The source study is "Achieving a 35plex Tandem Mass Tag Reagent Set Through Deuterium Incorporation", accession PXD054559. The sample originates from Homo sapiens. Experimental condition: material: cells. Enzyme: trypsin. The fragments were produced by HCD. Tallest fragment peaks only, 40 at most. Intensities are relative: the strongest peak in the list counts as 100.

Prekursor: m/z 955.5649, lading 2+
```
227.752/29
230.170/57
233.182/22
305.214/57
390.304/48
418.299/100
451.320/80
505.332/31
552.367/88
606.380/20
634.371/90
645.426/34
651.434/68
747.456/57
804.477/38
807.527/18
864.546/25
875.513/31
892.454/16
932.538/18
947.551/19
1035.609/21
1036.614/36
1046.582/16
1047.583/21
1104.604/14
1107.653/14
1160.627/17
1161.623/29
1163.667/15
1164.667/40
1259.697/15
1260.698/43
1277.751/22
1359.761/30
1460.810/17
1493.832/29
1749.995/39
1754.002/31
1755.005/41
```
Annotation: 451.320 [y1 +K(+304.21)] | 552.367 [y2 +T] | 651.434 [y3 +V] | 807.527 [y5 +GV] | 864.546 [y6 +G] | 1035.609 [y8 +GN] | 1163.667 [y10 +GA] | 418.299 [b1 +(+304.21)-I] | 505.332 [b2 +S] | 634.371 [b3 +E] | 747.456 [b4 +L] | 804.477 [b5 +G] | 875.513 [b6 +A] | 932.538 [b7 +G] | 1046.582 [b8 +N] | 1160.627 [b10 +GG] | 1259.697 [b11 +V] | 390.304 [a1] | 606.380 [a3] | 305.214 [intact tag]
Best candidate: (+304.21)-ISELGAGNGGVVTK(+304.21) [near certain]
Modified residues: a TMTpro tag on the N-terminus and a TMTpro tag on K14
Calculated mass: 1909.1130 Da
Taxon: Homo sapiens
Order not fixed by the main ion series: none